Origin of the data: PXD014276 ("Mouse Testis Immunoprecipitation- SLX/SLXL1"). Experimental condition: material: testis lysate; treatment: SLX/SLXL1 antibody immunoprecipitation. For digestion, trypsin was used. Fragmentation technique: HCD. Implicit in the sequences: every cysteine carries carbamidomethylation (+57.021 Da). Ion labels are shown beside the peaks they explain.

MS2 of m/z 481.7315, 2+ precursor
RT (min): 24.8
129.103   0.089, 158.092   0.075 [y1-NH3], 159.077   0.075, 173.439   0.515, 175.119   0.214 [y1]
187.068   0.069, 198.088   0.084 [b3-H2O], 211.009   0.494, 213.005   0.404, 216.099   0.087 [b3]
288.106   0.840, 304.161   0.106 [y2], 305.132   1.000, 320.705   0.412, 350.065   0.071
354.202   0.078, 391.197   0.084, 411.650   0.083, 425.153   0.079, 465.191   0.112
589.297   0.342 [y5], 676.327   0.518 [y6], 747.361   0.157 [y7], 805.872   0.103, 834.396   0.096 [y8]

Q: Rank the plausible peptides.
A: AGSASGVEER
Reliability: 99%